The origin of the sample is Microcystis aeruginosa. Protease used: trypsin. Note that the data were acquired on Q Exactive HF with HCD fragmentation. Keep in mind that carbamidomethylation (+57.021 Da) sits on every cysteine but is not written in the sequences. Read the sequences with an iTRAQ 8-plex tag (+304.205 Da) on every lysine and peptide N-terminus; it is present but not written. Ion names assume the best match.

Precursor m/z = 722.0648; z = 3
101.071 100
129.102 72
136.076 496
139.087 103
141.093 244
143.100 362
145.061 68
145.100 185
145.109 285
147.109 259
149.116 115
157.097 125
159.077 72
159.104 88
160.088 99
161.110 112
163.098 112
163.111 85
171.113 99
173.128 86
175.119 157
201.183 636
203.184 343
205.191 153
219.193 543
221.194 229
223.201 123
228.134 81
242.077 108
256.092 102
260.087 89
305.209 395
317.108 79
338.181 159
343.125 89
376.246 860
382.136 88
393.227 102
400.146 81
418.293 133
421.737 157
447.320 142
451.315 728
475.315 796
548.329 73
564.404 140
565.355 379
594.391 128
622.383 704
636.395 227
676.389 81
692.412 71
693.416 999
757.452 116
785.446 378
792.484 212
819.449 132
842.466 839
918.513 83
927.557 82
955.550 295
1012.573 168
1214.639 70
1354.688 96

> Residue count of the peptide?
Residue count: 16.

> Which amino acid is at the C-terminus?
K, lysine.

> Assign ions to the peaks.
{"451.315": "y1", "565.355": "y2", "636.395": "y3", "693.416": "y4", "792.484": "y5", "376.246": "b1", "475.315": "b2", "622.383": "b3", "785.446": "b4", "842.466": "b5", "955.550": "b6", "1012.573": "b7", "1214.639": "b9", "548.329": "y2-17", "676.389": "y4-17", "1354.688": "b11-18", "447.320": "a2", "594.391": "a3", "757.452": "a4", "927.557": "a6", "129.102": "internal VG-28", "145.061": "internal GS", "157.097": "internal VG", "159.077": "internal GT", "171.113": "internal GL", "228.134": "internal GLG", "242.077": "internal GSD-18", "260.087": "internal GSD", "317.108": "internal GSDG", "136.076": "imm(Y)", "305.209": "intact tag"}

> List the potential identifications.
* AVFYGLGSDGTVGANK [99%]

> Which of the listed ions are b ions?
b1, b2, b3, b4, b5, b6, b7 and b9.

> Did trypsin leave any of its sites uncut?
The peptide contains none.